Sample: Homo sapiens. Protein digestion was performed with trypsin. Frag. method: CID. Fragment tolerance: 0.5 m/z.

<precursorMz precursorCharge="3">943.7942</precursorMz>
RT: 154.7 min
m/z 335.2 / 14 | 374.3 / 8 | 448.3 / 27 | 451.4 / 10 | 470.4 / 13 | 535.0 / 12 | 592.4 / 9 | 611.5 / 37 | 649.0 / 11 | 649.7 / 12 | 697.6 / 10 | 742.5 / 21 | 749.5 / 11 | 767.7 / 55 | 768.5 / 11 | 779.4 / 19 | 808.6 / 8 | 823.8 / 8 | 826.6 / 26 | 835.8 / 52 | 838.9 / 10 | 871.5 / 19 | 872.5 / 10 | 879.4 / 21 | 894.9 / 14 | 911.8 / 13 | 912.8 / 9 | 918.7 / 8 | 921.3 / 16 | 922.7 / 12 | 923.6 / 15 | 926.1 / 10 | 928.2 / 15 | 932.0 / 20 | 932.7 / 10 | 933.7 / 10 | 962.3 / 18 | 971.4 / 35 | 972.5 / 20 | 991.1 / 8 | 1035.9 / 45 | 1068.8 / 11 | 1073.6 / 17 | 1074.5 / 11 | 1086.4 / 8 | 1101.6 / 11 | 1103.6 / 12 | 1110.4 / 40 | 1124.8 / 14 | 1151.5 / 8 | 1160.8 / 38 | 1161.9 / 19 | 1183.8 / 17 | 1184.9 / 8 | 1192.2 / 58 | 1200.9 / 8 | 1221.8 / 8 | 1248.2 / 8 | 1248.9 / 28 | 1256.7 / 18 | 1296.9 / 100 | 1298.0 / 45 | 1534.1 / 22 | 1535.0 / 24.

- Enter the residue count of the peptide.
  Residue count: 21.

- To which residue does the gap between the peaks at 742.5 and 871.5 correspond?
  The spacing of 129.0 matches glutamate (E), whose residue mass is 129.0.

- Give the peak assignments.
  m/z 335.2: y2 +C[Carbamidomethyl]R
m/z 448.3: y3 +L
m/z 611.5: y4 +Y
m/z 742.5: y5 +M
m/z 871.5: y6 +E
m/z 1073.6: y8 +TT
m/z 1160.8: y9 +S
m/z 767.7: y12²⁺ +PYL
m/z 826.6: b5
m/z 1068.8: b7 +IE
m/z 1183.8: b8 +D
m/z 1296.9: b9 +L
m/z 835.8: b12²⁺ +PYL
m/z 879.4: b13²⁺ +S
m/z 1110.4: b17²⁺
m/z 1248.2: b19²⁺ +YL
m/z 808.6: b5-H2O
m/z 971.4: b15-H2O²⁺
m/z 1035.9: b16-H2O²⁺
m/z 592.4: b3-H2O or b8²⁺
m/z 697.6: b10²⁺ or b4
m/z 872.5: y6 M+1
m/z 1074.5: y8 M+1
m/z 1161.9: y9 M+1
m/z 1184.9: b8 M+1
m/z 1298.0: b9 M+1

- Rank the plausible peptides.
  1) [TMTpro]-AFSSEIEDLPYLSTTEMYLC[Carbamidomethyl]R, 99%

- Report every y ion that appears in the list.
  y2, y3, y4, y5, y6, y8, y9 and y12.

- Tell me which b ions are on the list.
  b5, b7, b8, b9, b12, b13, b17 and b19.

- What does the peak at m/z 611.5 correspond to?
  m/z 611.5: y4, the last 4 residues (YLCR), charge 1+.

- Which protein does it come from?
  Male-specific lethal 1 homolog (MSL1, Q68DK7), residues 415 to 435.